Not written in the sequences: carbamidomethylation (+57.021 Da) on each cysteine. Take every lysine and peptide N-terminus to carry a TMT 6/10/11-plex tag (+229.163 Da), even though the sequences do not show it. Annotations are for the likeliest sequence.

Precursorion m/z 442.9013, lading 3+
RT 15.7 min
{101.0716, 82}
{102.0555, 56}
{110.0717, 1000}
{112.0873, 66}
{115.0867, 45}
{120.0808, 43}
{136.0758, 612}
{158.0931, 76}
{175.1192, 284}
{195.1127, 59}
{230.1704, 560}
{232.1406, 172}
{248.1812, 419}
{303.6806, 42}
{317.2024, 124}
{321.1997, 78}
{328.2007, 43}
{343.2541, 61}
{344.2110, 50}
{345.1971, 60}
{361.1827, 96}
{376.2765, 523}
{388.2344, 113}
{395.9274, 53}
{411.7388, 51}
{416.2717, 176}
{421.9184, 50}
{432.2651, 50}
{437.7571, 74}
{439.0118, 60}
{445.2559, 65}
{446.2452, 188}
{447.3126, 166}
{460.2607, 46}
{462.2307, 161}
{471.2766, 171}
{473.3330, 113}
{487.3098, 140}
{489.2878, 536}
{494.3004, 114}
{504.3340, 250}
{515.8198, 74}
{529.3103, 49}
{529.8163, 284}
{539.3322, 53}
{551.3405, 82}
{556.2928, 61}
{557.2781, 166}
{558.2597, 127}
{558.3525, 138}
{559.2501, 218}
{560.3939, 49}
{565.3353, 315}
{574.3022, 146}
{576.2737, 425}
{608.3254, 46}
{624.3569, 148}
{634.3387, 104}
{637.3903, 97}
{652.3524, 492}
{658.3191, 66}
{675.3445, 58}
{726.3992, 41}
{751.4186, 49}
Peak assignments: 175.1192 [y1+ +R], 232.1406 [y2+ +G], 361.1827 [y3+ +E], 462.2307 [y4+ +T], 576.2737 [y5+ +N], 675.3445 [y6+ +V], 317.2024 [b1+ +S], 489.2878 [b3+ +AT], 652.3524 [b4+ +Y], 751.4186 [b5+ +V], 158.0931 [y1-NH3+], 558.2597 [y5-H2O+], 559.2501 [y5-NH3+], 658.3191 [y6-NH3+], 471.2766 [b3-H2O+], 634.3387 [b4-H2O+], 624.3569 [a4+], 102.0555 [Imm-E], 112.0873 [Imm-R-NH3], 136.0758 [Imm-Y], 230.1704 [whole tag]
Candidate peptides:
1. SATYVNTEGR | near certain, 99%
Formula: C53[13C]4H92N15[15N]O20; Backbone bonds with an ion: 8 of 9; Protein match: NADH-ubiquinone oxidoreductase 75 kDa subunit, mitochondrial (Ndufs1, Q66HF1); Location: 593-602; Organism: Rattus norvegicus; Order taken from the database: A2-T3

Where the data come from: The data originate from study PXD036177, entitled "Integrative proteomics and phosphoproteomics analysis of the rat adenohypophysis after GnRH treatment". This sample is of Rattus norvegicus origin. Experimental condition: material: adenohypophysis; multiplexed conditions: negative control and GnRH (gonadorelin) treated. The proteins were cleaved with trypsin. The spectra come from Q Exactive HF, and fragmentation was by HCD.